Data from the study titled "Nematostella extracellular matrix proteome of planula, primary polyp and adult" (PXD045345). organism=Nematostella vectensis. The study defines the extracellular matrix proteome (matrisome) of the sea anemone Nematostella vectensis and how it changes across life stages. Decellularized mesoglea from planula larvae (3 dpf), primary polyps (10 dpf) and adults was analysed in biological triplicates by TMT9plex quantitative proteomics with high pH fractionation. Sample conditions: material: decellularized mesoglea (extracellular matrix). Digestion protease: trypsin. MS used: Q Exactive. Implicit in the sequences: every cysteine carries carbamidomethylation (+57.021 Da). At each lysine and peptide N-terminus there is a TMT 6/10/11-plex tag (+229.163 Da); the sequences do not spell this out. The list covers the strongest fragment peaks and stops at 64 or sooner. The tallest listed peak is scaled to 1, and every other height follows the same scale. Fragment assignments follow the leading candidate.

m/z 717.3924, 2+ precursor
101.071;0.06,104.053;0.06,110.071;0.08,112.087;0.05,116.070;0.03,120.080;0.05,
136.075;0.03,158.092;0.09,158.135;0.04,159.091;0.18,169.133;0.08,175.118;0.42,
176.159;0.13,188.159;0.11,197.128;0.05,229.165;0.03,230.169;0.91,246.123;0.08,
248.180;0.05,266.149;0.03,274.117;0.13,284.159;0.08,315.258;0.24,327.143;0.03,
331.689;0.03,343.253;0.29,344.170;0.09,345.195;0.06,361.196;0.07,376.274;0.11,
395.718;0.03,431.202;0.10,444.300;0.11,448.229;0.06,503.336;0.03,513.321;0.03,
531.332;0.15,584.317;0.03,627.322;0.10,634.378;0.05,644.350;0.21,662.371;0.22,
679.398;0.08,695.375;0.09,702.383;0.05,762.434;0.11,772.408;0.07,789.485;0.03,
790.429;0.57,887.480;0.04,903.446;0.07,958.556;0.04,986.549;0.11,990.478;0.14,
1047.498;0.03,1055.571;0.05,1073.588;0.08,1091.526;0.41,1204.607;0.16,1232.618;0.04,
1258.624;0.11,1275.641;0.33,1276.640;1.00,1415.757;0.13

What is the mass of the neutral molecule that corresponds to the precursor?
1432.770 Da, calculated as (m/z − 1.00728) × 2.

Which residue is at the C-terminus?
Arginine, written R.

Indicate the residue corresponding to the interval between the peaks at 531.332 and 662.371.
Between the peaks lies a gap of 131.039, matching methionine (M), for which the residue mass is 131.040.

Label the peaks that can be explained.
  175.118 y1 +R
  361.196 y2 +W
  448.229 y3 +S
  644.350 y5 +PV
  772.408 y6 +Q
  903.446 y7 +M
  990.478 y8 +S
  1091.526 y9 +T
  343.253 b1 +L
  444.300 b2 +T
  531.332 b3 +S
  662.371 b4 +M
  790.429 b5 +Q
  887.480 b6 +P
  986.549 b7 +V
  1073.588 b8 +S
  158.092 y1-17
  344.170 y2-17
  431.202 y3-17
  627.322 y5-17
  513.321 b3-18
  1055.571 b8-18
  315.258 a1
  503.336 a3
  634.378 a4
  762.434 a5
  958.556 a7
  169.133 int(PV-28)
  197.128 int(PV)
  246.123 int(SW-28)
  266.149 int(PVS-18)
  274.117 int(SW)
  284.159 int(PVS)
  101.071 Imm-Q
  104.053 Imm-M
  112.087 Imm-R-17
  159.091 Imm-W
  230.169 intact tag

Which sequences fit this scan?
{"LTSMQPVSWR": "very high"}

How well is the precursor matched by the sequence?
The calculated m/z equals 717.3923; accordingly, the error equals +0.2 ppm.

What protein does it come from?
Uncharacterized protein (NEMVEDRAFT_v1g211304, A7SF37), residues 2790 to 2799.

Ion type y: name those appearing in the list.
y1, y2, y3, y5, y6, y7, y8 and y9.

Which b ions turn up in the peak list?
b1, b2, b3, b4, b5, b6, b7 and b8.